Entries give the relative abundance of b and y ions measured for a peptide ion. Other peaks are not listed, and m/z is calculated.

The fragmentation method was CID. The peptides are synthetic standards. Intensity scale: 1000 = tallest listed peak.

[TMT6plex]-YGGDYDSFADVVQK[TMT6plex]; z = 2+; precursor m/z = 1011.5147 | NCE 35
376.2757 ... 130 "y1"; 393.2336 ... 90 "b1"
450.2550 ... 30 "b2"; 504.3343 ... 230 "y2"
507.2765 ... 30 "b3"; 603.4027 ... 190 "y3"
622.3034 ... 650 "b4"; 702.4711 ... 560 "y4"
785.3668 ... 60 "b5"; 817.4981 ... 120 "y5"
888.5352 ... 120 "y6"; 900.3937 ... 1000 "b6"
987.4257 ... 100 "b7"; 1035.6036 ... 70 "y7"
1122.6356 ... 800 "y8"; 1134.4941 ... 70 "b8"
1205.5312 ... 70 "b9"; 1237.6626 ... 60 "y9"
1320.5582 ... 530 "b10"; 1400.7260 ... 440 "y10"
1419.6266 ... 160 "b11"; 1515.7528 ... 20 "y11"
1518.6949 ... 170 "b12"; 1572.7743 ... 30 "y12"
1629.7958 ... 90 "y13"; 1646.7535 ... 90 "b13"

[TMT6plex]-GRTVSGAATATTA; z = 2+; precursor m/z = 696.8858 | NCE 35
287.1917 ... 10 "b1"; 363.1874 ... 10 "y4"
429.7534 ... 40 "b7++"; 443.2928 ... 20 "b2"
464.2351 ... 20 "y5"; 465.2719 ... 70 "b8++"
515.7958 ... 180 "b9++"; 535.2722 ... 90 "y6"
544.3405 ... 170 "b3"; 551.3143 ... 10 "b10++"
553.7936 ... 40 "y12++"; 601.8382 ... 40 "b11++"
606.3093 ... 50 "y7"; 643.4089 ... 720 "b4"
652.3620 ... 1000 "b12++"; 663.3308 ... 70 "y8"
730.4409 ... 20 "b5"; 787.4623 ... 30 "b6"
858.4995 ... 60 "b7"; 929.5366 ... 140 "b8"
1030.5842 ... 90 "b9"

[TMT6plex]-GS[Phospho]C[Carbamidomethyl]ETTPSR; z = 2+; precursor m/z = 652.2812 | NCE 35
230.6293 ... 160 "y4++"; 262.1510 ... 70 "y2"
287.1917 ... 110 "b1"; 345.6745 ... 50 "y6++"
359.2037 ... 920 "y3"; 425.6898 ... 30 "y7++"
454.1900 ... 410 "b2"; 460.2514 ... 620 "y4"
509.1890 ... 80 "y8++"; 561.2991 ... 860 "y5"
614.2207 ... 270 "b3"; 690.3417 ... 230 "y6"
743.2632 ... 490 "b4"; 844.3110 ... 70 "b5"
850.3723 ... 1000 "y7"; 945.3586 ... 140 "b6"
1017.3707 ... 50 "y8"; 1042.4114 ... 10 "b7"
1129.4435 ... 120 "b8"

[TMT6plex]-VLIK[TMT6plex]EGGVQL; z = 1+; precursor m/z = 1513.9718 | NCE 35
442.3227 ... 40 "b2"; 555.4067 ... 80 "b3"
912.6647 ... 500 "b4"; 959.5723 ... 290 "y7"
1041.7073 ... 680 "b5"; 1072.6564 ... 180 "y8"
1098.7288 ... 260 "b6"; 1155.7501 ... 540 "b7"
1185.7405 ... 360 "y9"; 1254.8186 ... 1000 "b8"
1382.8772 ... 950 "b9"

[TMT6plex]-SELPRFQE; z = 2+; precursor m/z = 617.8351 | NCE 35
276.1190 ... 110 "y2"; 317.2022 ... 140 "b1"
406.7450 ... 590 "b5++"; 423.1874 ... 50 "y3"
446.2448 ... 800 "b2"; 459.7376 ... 40 "y7++"
480.2792 ... 150 "b6++"; 544.3085 ... 1000 "b7++"
559.3289 ... 900 "b3"; 579.2885 ... 60 "y4"
656.3817 ... 50 "b4"; 676.3413 ... 340 "y5"
789.4254 ... 570 "y6"; 812.4828 ... 50 "b5"
918.4680 ... 150 "y7"; 959.5512 ... 10 "b6"

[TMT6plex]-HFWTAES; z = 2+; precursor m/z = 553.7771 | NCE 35
235.0925 ... 20 "y2"; 306.1296 ... 10 "y3"
367.2291 ... 20 "b1"; 401.2159 ... 60 "b4++"
407.1772 ... 30 "y4"; 436.7345 ... 110 "b5++"
501.2558 ... 1000 "b6++"; 514.2975 ... 40 "b2"
593.2566 ... 20 "y5"; 700.3768 ... 80 "b3"
801.4245 ... 70 "b4"; 872.4617 ... 90 "b5"